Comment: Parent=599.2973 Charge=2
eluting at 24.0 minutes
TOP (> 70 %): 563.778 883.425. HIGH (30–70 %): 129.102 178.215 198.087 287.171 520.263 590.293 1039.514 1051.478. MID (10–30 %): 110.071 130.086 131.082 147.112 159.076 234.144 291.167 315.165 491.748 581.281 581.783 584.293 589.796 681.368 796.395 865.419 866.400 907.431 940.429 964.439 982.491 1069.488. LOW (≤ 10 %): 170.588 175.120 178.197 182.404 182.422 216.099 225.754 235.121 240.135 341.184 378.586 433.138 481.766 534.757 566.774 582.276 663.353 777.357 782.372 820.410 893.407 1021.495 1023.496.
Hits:
1. ASGVSDRFSGSK	0.99
Mods: none; Formula: C49H80N16O19; Precursor error: +1.2 ppm; Matched intensity: 71%; Bonds covered: 9 of 11; Neutral mass: 1196.580 Da; Order not shown by the fragments: R7-S9
Marked peaks: 129.102 is y1-H2O | 130.086 is y1-NH3 | 131.082 is a2 | 147.112 is y1 | 159.076 is b2 | 198.087 is b3-H2O | 216.099 is b3 | 234.144 is y2 | 287.171 is a4 | 291.167 is y3 | 315.165 is b4 | 341.184 is y6²⁺ | 491.748 is y9²⁺ | 520.263 is y10²⁺ | 563.778 is y11²⁺ | 590.293 is parent-H2O²⁺ | 663.353 is y6-H2O | 681.368 is y6 | 796.395 is y7 | 865.419 is y8-H2O | 866.400 is y8-NH3 | 883.425 is y8 | 907.431 is b9 | 964.439 is b10 | 982.491 is y9 | 1021.495 is y10-H2O | 1039.514 is y10 | 1051.478 is b11

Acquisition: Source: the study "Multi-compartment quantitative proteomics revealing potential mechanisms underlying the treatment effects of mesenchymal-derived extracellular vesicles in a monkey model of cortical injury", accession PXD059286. Organism of origin: Macaca mulatta. Sample details: material: depleted plasma; health: cortical injury of primary motor cortex; time: 14 days after injury (before second infusion). Proteins were subjected to digestion with trypsin. The peptide ions were fragmented by HCD; the mass spectrometer was Orbitrap Fusion Lumos.